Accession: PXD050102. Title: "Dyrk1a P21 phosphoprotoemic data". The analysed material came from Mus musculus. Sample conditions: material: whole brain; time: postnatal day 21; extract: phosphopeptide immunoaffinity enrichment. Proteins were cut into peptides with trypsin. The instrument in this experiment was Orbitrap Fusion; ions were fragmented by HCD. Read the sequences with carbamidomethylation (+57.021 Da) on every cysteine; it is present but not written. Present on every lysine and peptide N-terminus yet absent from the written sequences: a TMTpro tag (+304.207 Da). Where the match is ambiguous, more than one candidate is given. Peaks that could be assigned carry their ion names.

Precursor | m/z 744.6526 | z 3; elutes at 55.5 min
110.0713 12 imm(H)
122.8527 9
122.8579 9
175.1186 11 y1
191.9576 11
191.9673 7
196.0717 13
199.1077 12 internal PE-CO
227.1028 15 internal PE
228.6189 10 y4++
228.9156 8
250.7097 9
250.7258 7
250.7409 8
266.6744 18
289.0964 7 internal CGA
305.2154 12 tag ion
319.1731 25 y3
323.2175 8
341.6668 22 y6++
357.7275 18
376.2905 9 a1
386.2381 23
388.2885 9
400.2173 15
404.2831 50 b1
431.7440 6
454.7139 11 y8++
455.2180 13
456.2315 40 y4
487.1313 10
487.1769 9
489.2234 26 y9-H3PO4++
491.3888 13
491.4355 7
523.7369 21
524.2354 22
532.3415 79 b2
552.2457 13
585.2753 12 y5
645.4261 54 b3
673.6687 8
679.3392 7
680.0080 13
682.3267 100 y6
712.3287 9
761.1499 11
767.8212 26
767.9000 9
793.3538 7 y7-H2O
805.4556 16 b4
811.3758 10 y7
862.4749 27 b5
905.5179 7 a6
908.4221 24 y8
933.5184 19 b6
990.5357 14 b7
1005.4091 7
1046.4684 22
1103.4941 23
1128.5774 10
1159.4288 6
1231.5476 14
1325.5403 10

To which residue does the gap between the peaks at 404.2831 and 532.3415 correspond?
Between the peaks lies a gap of 128.0584, matching glutamine (Q), for which the residue mass is 128.0586.

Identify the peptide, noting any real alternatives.
VQLCGAGS[Phospho]S[Phospho]PEPEHGSR
Confidence: confident, 99%